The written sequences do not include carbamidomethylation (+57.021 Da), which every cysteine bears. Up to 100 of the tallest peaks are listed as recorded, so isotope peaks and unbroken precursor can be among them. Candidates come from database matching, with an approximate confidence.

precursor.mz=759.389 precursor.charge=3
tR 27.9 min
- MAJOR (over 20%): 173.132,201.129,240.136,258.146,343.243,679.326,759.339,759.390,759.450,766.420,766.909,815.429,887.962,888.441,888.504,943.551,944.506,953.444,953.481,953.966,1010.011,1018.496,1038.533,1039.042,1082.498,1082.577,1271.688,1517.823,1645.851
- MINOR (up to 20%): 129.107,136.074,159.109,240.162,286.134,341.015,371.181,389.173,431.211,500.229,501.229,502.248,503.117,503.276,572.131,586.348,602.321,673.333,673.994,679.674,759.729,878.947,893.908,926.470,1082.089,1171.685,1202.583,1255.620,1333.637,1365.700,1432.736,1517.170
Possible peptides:
1. LSGIMENPYTNIKPAELTER: probable, 90%
Modifications: none
Chemical formula: C99H162N26O33S
Theoretical neutral mass: 2275.1518 Da
Explained intensity: 57%
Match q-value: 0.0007
Protein's organism: Opisthorchis viverrini
Peak identities: 136.074: immonium Y, 173.132: a2, 201.129: b2, 240.136: b3-H2O, 258.146: b3, 759.390: precursor(3+), 759.729: precursor(3+) 13C, 766.420: y13(2+), 815.429: y7, 878.947: y15-H2O(2+), 887.962: y15(2+), 926.470: y8-NH3, 943.551: y8, 944.506: y16-H2O(2+), 953.481: y16(2+), 953.966: y16(2+) 13C, 1010.011: y17(2+), 1038.533: y18(2+), 1039.042: y18(2+) 13C, 1082.089: y19(2+), 1082.577: y19(2+) 13C, 1202.583: b11-H2O, 1271.688: y11, 1333.637: b12, 1645.851: y14

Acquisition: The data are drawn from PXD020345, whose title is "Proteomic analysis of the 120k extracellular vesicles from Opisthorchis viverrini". The sample was obtained from Opisthorchis viverrini. Experimental condition: material: 120k extracellular vesicles from adult worm excretory/secretory products; medium: RPMI 1640 with 1% glucose; extract: intravesicular cargo proteins (sonication release); fraction: gel slice 2. Digested with trypsin. Instrument | TripleTOF 6600.